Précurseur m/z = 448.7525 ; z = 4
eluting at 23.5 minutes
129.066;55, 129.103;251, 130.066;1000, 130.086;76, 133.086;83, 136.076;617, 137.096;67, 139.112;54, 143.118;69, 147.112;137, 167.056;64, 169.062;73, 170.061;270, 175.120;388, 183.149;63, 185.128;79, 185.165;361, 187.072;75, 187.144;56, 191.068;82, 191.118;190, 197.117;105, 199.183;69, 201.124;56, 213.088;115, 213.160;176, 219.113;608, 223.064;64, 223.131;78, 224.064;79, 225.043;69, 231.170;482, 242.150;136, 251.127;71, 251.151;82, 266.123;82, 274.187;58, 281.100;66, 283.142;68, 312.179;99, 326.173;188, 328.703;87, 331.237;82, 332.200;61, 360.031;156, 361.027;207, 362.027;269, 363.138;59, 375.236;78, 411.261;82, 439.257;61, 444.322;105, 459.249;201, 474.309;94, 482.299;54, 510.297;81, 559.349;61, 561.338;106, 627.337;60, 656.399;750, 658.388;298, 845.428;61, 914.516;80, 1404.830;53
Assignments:
y1 175.120
y2 274.187
y3 375.236
y4 474.309
y5 561.338
y6 658.388
y9 914.516
b2 213.160
b8-H2O^2 459.249
a2 185.165
Proposed sequence: VLTWLHQGAQPSVTVR
Confidence: very strong, 99%
Modifications: none
Elemental formula: C81H130N24O22
Calculated mass: 1790.9792 Da
Error: +1.0 ppm
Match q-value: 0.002
From protein: Small ribosomal subunit protein bS16 (rpsP, A0A0K2GGK0)
Order not shown by the fragments: V1-L2, T3-Q7, G8-Q10
Probably co-isolated: AGIPDLLAK/2 at m/z 449.28, with b2 129.066, y1 147.112, b3 242.150, y3 331.237, y4 444.322, y5 559.349, y6 656.399

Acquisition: This sample is of Nitrospira moscoviensis origin. Conditions of this sample: strain: M-1; genome: NZ_CP011801.1; material: cells; medium: NOB mineral salts medium with nitrite; setting: membrane bioreactor, steady state; extract: membrane protein fraction (DDM solubilised). Digest: trypsin. Instrument = Q Exactive.